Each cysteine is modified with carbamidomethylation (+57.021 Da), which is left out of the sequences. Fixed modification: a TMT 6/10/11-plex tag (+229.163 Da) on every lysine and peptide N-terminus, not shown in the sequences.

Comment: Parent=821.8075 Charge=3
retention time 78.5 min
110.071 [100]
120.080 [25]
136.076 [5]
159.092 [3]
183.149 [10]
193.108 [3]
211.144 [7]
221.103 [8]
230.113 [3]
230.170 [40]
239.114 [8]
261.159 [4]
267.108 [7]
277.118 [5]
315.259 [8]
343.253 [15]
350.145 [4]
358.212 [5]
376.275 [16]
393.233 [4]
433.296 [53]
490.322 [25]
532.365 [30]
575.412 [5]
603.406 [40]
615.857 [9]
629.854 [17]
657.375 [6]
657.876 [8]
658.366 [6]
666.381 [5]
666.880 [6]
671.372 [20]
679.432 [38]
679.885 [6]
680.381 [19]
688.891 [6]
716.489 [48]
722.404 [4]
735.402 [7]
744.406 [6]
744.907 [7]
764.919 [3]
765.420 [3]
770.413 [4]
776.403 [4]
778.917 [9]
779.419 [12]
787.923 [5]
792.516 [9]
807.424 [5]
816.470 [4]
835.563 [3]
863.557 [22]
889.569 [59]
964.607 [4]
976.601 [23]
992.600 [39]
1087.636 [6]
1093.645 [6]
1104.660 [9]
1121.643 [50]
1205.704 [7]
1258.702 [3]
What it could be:
  LFIIFEEHTQSPIFVGK (50%)
  LFIIFEEHTQSPLFVGK (50%)
The I/L forms fit the peaks equally well.
Fragment assignments, taking the likeliest candidate: 110.071 = imm(H), 120.080 = imm(F), 183.149 = internal PI-CO, 211.144 = internal PI, 221.103 = internal HT-H2O, 230.113 = internal TQ, 230.170 = intact tag, 239.114 = internal HT, 261.159 = internal FI, 267.108 = internal EH, 277.118 = internal FE, 315.259 = a1, 343.253 = b1, 358.212 = internal PIF, 376.275 = y1, 433.296 = y2, 490.322 = b2, 532.365 = y3, 575.412 = a3, 603.406 = b3, 629.854 = b8 2+, 671.372 = b9-H2O 2+, 679.432 = y4, 680.381 = b9 2+, 716.489 = b4, 735.402 = b10-H2O 2+, 744.406 = b10 2+, 744.907 = b10 2+ isotope, 778.917 = b11-H2O 2+, 779.419 = b11-H2O 2+ isotope, 787.923 = b11 2+, 792.516 = y5, 835.563 = a5, 863.557 = b5, 889.569 = y6, 964.607 = a6, 976.601 = y7, 992.600 = b6, 1087.636 = y8-NH3, 1093.645 = a7, 1104.660 = y8, 1121.643 = b7, 1205.704 = y9, 1258.702 = b8

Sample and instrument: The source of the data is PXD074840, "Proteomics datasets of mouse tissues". The sample is from Mus musculus. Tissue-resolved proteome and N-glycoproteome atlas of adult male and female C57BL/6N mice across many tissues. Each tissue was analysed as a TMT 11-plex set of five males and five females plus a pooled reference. The sample: strain: C57BL/6N; sex: male and female mixed in TMT set. enzyme=trypsin. Instrument used: Orbitrap Exploris 240. Fragmentation used: HCD.